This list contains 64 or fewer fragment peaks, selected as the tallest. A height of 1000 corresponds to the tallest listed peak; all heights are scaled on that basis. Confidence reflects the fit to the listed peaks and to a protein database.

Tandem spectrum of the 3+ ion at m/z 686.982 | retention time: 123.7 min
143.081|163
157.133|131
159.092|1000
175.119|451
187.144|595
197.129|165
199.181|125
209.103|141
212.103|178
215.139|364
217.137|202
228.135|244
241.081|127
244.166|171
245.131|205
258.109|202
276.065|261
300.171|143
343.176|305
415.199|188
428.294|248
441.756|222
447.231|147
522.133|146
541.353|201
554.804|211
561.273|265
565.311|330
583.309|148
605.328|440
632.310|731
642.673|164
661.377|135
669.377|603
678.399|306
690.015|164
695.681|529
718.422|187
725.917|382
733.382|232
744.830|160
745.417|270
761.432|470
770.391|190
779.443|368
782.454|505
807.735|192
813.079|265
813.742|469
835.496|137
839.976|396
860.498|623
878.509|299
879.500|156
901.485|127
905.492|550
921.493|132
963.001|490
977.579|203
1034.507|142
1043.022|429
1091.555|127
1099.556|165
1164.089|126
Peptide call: [Carbamyl]-IWLDPNEC[Carbamidomethyl]NEIANANSR, 35%
Fragment matches: {"159.092": "immonium W", "175.119": "y1+", "343.176": "b2+", "447.231": "y4+", "561.273": "y5+", "632.310": "y6+", "744.830": "y13++"}

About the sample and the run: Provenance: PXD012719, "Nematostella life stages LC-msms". Sample from Nematostella vectensis. Proteolysis: trypsin. The peptide ions were fragmented by HCD; the mass spectrometer was Q Exactive.